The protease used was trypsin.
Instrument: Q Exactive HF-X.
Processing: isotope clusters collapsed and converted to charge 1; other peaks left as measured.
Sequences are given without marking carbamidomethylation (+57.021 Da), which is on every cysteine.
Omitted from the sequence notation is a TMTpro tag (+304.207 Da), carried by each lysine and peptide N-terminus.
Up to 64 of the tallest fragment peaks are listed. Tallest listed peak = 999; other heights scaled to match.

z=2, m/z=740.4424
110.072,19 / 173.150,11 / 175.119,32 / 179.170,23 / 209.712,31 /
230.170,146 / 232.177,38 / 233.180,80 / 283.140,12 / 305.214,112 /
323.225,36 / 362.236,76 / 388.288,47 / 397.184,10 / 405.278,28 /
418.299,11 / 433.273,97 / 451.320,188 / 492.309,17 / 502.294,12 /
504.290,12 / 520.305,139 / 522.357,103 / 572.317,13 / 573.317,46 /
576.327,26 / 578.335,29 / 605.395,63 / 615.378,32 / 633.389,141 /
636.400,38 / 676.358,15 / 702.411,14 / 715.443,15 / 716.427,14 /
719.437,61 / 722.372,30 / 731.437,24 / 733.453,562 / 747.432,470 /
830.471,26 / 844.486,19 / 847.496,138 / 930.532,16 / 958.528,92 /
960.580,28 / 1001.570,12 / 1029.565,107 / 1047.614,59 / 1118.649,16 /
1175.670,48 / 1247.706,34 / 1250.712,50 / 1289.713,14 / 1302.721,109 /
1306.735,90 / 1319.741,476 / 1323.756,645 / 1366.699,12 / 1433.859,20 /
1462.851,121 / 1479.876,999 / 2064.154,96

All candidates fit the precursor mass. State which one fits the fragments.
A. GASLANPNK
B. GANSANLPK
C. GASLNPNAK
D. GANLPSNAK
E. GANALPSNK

C, sequence GASLNPNAK.

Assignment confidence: very strong
Matched peaks:
mz,ion
1479.876,precursor
733.453,y4
747.432,b5
451.320,y1
633.389,b4
520.305,b3
847.496,y5
305.214,whole tag
1029.565,b8
522.357,y2
433.273,b2
958.528,b7
362.236,b1
605.395,a4
719.437,a5
1047.614,y7
636.400,y3
615.378,b4-H2O
960.580,y6
405.278,a2
830.471,y5-NH3
731.437,precursor-H2O++
844.486,b6
492.309,a3
1118.649,y8
930.532,a7
715.443,y4-H2O
716.427,y4-NH3
1001.570,a8
502.294,b3-H2O
283.140,int(PNA)
397.184,int(NPNA)